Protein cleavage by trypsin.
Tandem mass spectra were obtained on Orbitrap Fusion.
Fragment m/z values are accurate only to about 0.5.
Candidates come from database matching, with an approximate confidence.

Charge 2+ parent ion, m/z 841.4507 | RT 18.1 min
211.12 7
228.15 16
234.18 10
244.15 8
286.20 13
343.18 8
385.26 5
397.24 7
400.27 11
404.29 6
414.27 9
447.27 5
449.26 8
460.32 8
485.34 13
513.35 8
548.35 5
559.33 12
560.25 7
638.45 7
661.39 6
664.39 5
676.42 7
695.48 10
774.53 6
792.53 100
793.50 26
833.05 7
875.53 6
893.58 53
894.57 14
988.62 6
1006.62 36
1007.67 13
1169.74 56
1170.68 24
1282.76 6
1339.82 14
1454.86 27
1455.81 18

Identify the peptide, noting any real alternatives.
VQDGLYLTPGPHAVSK - near certain, 99%

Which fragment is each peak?
211.12  b2-NH3
228.15  b2
234.18  y2
343.18  b3
400.27  b4
404.29  y4
447.27  y9++
485.34  a5
513.35  b5
638.45  y6
661.39  y13-H2O++
676.42  b6
695.48  y7
774.53  y8-H2O
792.53  y8
793.50  y8 isotope
875.53  y9-H2O
893.58  y9
894.57  y9 isotope
988.62  y10-H2O
1006.62  y10
1007.67  y10 isotope
1169.74  y11
1170.68  y11 isotope
1282.76  y12
1339.82  y13
1454.86  y14
1455.81  y14 isotope

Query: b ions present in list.
b2, b3, b4, b5 and b6.

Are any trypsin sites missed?
No missed cleavages.

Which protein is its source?
Thiamine thiazole synthase (thi4, A9A485), residues 108 to 123.

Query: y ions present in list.
y2, y4, y6, y7, y8, y9, y10, y11, y12, y13 and y14.